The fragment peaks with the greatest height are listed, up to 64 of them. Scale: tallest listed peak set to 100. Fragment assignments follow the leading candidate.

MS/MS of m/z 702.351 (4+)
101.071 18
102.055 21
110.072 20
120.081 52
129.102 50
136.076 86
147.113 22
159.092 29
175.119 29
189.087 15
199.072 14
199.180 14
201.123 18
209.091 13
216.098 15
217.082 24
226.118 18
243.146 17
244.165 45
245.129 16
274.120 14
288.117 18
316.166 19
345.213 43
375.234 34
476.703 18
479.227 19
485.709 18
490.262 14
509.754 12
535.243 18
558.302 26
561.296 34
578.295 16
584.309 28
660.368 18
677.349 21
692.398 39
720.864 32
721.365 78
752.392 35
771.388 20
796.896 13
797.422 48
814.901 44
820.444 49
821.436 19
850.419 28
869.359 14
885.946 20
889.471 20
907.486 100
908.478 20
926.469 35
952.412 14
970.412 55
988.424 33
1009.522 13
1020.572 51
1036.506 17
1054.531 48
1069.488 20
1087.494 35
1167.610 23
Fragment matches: 175.12 (y1 +R) | 375.23 (y3 +LS) | 490.26 (y4 +D) | 561.30 (y5 +A) | 660.37 (y6 +V) | 797.42 (y7 +H) | 926.47 (y8 +E) | 1054.53 (y9 +Q) | 1167.61 (y10 +L) | 584.31 (y10++) | 677.35 (y11++ +W) | 720.86 (y12++ +S) | 771.39 (y13++ +T) | 814.90 (y14++ +S) | 850.42 (y15++ +A) | 885.95 (y16++ +A) | 243.15 (b2 +NK) | 558.30 (b5 +PFA) | 721.37 (b6 +Y) | 820.44 (b7 +V) | 1036.51 (b9 +SE) | 226.12 (b2-NH3) | 509.75 (b9-H2O++) | 189.09 (ST internal) | 199.07 (SE-H2O internal) | 201.12 (LS internal) | 217.08 (SE internal) | 274.12 (SW internal) | 288.12 (SEA internal) | 316.17 (PFA internal) | 479.23 (PFAY internal) | 578.30 (PFAYV internal) | 101.07 (imm(Q)) | 102.06 (imm(E)) | 110.07 (imm(H)) | 120.08 (imm(F)) | 136.08 (imm(Y)) | 159.09 (imm(W))
Best candidate: NKPFAYVSEAASTSWLQEHVADLSR
Probability correct: 0.99
Mods: none
Monoisotopic mass: 2805.3722 Da
Intensity explained: 59%
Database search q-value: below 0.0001
Precursor neutral mass: 2805.375 Da
Likely co-fragmented peptide: FPEEEAPSTVLSQSLFTPK/3 at m/z 703.02, with 147.11 (y1) | 244.17 (y2) | 245.13 (b2) | 345.21 (y3) | 692.40 (y6) | 907.49 (y8) | 988.42 (b9) | 1020.57 (y9) | 1087.49 (b10)

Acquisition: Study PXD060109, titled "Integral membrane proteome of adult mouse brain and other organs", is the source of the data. The sample was sourced from Mus musculus. The sample: genotype: wild type; material: spleen; extract: integral membrane fraction (carbonate-extracted); time: adult. Proteins were proteolysed with trypsin.